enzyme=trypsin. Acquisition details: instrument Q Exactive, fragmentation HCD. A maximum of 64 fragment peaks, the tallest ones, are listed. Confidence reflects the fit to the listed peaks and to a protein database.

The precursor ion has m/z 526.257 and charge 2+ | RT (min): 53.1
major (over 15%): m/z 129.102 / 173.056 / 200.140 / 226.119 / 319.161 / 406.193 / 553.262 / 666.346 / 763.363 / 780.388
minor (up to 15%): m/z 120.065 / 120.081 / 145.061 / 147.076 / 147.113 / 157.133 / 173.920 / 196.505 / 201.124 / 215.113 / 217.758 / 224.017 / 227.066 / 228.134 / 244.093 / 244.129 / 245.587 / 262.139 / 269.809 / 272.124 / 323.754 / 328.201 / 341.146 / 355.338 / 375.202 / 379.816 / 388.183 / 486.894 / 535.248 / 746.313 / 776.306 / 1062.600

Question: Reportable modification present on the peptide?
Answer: No reportable modification.

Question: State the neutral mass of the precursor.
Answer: Using (m/z − 1.00728) × 2, the mass is 1050.499 Da.

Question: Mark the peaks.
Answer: y1 +K (147.113), y2 +D (262.139), y3 +G (319.161), y4 +S (406.193), y5 +F (553.262), y6 +L (666.346), y7 +N (780.388), b2 +DG (173.056), b3 +V (272.124), y1-18 (129.102), y4-18 (388.183), y5-18 (535.248), y7-17 (763.363), a2 (145.061), a3 (244.129), internal NL-28 (200.140), internal NL (228.134), internal NLF (375.202), F immonium (120.081)

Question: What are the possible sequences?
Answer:
1. DGVNLFSGDK | firm

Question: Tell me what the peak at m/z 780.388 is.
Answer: The peak at m/z 780.388 is assigned to y7, which represents the last 7 residues (NLFSGDK), charge 1+.

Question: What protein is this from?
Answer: Glutamine synthetase (THSYN_00045, A0A2K8U1V3), residues 276 to 285.

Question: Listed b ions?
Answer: b2 and b3.

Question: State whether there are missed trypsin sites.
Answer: None.